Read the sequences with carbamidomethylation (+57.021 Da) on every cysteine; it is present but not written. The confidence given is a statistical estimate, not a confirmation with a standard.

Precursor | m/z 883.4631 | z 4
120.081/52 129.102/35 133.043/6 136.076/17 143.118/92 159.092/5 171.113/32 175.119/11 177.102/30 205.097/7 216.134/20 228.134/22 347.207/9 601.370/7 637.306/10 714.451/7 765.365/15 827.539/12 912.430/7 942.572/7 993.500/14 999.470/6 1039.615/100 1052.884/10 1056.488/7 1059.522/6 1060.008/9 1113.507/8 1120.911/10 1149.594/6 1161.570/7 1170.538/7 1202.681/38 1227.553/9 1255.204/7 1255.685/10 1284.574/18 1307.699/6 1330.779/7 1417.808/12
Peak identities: {"y1": 175.12, "y5": 601.37, "y6": 714.45, "y7": 827.54, "y8": 942.57, "y9": 1039.62, "y10": 1202.68, "y11": 1330.78, "y12": 1417.81, "y22^2": 1255.20, "y29^3": 1052.88, "y31^3": 1120.91, "b2": 171.11, "b3": 228.13, "b20-NH3^2": 999.47, "a2": 143.12, "int(GF-CO)": 177.10, "int(GF)": 205.10, "int(SK)": 216.13, "imm(F)": 120.08, "imm(Y)": 136.08}
Candidate: AVGFGGDFDGVPRVPEGLEDVSKYPDLIAELLR [90%]
PTMs: none
Formula: C160H248N40O50
Monoisotopic mass: 3529.8093 Da
Precursor error: +4.0 ppm
Cleavages seen: 13 of 32
From protein: Dipeptidase 1 (DPEP1, P16444)
Position in protein: 298-330
Species: Homo sapiens
Precursor neutral mass: 3529.823 Da
Probably co-isolated: FSSCGGGGGSFGAGGGFGSR/2 at m/z 883.37, with y7 637.31, y9 765.37, y10 912.43, y12 1056.49, y13 1113.51, y14 1170.54, y15 1227.55, y16 1284.57

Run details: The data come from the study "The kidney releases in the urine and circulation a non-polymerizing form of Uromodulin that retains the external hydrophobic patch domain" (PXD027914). Sample origin: Homo sapiens. Recorded for this sample: material: urine; method: Orbitrap Exploris 480, FAIMS 3 compensation voltages, 180 min gradient. Proteins were cut into peptides with trypsin. The experiment used HCD for fragmentation.